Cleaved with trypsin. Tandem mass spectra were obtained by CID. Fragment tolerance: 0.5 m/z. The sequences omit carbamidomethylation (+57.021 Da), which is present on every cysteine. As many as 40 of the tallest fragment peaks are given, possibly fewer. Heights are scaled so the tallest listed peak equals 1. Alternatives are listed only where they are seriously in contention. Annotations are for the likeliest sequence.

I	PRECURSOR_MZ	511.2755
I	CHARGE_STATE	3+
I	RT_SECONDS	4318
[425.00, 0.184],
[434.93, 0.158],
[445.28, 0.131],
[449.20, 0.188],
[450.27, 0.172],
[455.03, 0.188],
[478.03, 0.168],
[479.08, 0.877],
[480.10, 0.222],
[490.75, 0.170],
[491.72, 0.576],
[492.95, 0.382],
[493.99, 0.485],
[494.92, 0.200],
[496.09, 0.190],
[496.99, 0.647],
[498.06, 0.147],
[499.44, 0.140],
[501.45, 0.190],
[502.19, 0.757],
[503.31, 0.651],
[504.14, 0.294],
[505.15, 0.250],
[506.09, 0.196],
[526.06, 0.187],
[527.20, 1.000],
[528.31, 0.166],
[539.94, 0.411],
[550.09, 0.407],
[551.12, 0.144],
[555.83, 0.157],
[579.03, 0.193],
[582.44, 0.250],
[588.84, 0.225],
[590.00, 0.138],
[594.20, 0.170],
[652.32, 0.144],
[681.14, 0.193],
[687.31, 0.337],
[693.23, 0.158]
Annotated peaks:
479.08: y5
550.09: y6
588.84: y12^2+
526.06: b6
491.72: b10^2+
527.20: b11^2+
555.83: b12^2+
693.23: b15^2+
480.10: y5 isotope
551.12: y6 isotope
Suggested sequence: GIGQAVVEDLAGFGAK
Match confidence: 0.90
Could also be: none close
PTMs: none
Elemental formula: C68H110N18O22
Mass error: +0.3 ppm
Intensity explained: 33%
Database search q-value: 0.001
Precursor neutral mass: 1530.805 Da
Order not fixed by the main ion series: G1-Q4, A5-V6, V7-L10, F13-A15